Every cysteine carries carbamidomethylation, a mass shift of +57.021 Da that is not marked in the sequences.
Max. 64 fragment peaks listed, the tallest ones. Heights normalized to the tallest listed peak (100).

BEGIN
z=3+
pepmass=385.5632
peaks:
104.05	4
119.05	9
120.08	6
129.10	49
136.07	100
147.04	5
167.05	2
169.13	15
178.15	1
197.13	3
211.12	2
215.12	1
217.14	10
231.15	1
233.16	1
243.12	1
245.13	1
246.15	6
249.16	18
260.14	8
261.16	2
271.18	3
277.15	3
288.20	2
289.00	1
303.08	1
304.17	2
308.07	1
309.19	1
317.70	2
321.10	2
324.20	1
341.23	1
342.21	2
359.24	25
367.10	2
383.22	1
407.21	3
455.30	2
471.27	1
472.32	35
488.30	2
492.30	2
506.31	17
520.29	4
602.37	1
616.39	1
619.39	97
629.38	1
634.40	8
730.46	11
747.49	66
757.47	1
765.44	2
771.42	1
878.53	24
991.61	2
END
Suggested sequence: YLMKFLARL, firm, 99%
Molecular formula: C56H91N13O11S
Theoretical neutral mass: 1153.6682 Da
Error: -0.3 ppm
Share of listed intensity explained: 75%
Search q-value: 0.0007
Observed mass: 1153.668 Da
Fragment matches: 136.07 -> Y immonium, 619.39 -> y5, 747.49 -> y6, 472.32 -> y4, 359.24 -> y3, 878.53 -> y7, 249.16 -> a2, 730.46 -> y6-17, 217.14 -> internal-LM-28, 260.14 -> internal-MK, 120.08 -> F immonium, 104.05 -> M immonium, 520.29 -> internal-LMKF, 271.18 -> y2-17, 277.15 -> b2, 407.21 -> internal-MKF, 342.21 -> y3-17, 991.61 -> y8, 261.16 -> internal-FL, 288.20 -> y2, 488.30 -> internal-FLAR, 455.30 -> y4-17, 602.37 -> y5-17, 245.13 -> internal-LM, 233.16 -> internal-FL-28, 341.23 -> y3-18

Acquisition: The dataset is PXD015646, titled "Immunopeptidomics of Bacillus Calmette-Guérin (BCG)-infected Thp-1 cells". Recorded for this sample: organism: Homo sapiens infected with Mycobacterium bovis BCG; strain: THP-1; material: macrophage-like cells (PMA-differentiated); treatment: infection with BCG-GFP; extract: HLA class I-bound peptides (W6/32 immunoprecipitation); fraction: pooled even HPLC fractions. The peptides went into the measurement without being digested by a protease. The mass spectrometer was Orbitrap Fusion Lumos.